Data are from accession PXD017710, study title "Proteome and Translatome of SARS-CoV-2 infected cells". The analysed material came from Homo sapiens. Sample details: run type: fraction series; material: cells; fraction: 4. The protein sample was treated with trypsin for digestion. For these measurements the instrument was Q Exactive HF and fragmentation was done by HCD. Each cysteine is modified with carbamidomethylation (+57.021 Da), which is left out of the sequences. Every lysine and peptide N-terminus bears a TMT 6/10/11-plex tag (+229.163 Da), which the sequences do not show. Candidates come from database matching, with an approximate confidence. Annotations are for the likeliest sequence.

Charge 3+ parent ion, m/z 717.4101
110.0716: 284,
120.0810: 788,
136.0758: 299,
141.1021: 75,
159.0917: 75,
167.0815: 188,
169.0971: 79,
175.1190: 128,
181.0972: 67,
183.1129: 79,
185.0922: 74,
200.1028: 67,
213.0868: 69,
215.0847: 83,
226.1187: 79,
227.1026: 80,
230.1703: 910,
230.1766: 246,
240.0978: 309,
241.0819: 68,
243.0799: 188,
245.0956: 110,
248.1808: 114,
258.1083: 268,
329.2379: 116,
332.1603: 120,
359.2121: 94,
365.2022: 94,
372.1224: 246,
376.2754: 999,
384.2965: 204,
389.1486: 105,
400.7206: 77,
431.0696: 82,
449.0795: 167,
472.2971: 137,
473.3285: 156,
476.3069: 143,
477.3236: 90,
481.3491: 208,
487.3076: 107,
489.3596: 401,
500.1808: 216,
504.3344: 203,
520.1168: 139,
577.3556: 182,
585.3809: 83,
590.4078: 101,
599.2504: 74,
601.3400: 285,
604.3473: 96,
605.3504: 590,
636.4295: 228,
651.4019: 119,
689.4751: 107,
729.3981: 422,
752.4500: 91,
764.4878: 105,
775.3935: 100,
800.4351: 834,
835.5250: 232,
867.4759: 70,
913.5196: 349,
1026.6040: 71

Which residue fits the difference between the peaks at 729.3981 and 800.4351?
The gap equals 71.0370 and corresponds to alanine (A), which has a residue mass of 71.0371.

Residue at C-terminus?
It is lysine (K).

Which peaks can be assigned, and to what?
376.2754 y1
504.3344 y2
651.4019 y3
752.4500 y4
867.4759 y5
359.2121 b1
472.2971 b2
601.3400 b3
729.3981 b4
800.4351 b5
913.5196 b6
1026.6040 b7
487.3076 y2-17
120.0810 imm F
230.1703 whole tag

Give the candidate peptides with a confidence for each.
ELEQALLVSADTFQK 0.99

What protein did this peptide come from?
A-kinase anchor protein 9 (AKAP9, Q99996), residues 2155 to 2169.

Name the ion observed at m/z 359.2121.
m/z 359.2121, ion b1, the first residue (E), charge 1+.

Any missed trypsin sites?
No missed cleavages.